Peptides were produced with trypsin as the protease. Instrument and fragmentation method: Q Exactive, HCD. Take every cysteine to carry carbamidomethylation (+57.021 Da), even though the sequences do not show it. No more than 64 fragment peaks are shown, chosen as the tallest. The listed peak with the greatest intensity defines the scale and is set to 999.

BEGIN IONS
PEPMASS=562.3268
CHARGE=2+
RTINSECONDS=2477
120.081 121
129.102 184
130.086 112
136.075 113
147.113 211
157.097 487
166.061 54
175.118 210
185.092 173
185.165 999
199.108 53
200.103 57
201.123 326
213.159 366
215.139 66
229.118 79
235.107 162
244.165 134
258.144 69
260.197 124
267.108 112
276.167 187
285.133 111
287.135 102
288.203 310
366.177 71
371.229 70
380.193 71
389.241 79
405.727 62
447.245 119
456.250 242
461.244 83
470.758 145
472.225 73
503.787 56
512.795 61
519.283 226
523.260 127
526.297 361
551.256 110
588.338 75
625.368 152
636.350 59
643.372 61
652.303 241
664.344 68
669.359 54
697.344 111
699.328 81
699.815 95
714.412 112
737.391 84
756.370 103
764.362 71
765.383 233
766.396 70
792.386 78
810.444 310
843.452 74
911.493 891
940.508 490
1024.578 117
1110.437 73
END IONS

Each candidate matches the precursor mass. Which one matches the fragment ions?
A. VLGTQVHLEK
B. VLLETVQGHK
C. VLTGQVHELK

C fits best. The counts of b and y ions that match are 10 for A, 7 for B and 13 for C.

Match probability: 99%
Assigned peaks: 129.102 is y_1-H2O, 130.086 is y_1-NH3, 147.113 is y_1, 185.165 is a_2, 213.159 is b_2, 215.139 is internal-LT, 260.197 is y_2, 267.108 is internal-HE, 287.135 is internal-TGQ, 366.177 is internal-VHE, 371.229 is b_4, 380.193 is internal-HEL, 389.241 is y_3, 405.727 is y_7++, 447.245 is y_8-H2O++, 456.250 is y_8++, 503.787 is y_9-H2O++, 512.795 is y_9++, 526.297 is y_4, 625.368 is y_5, 810.444 is y_7, 911.493 is y_8, 1024.578 is y_9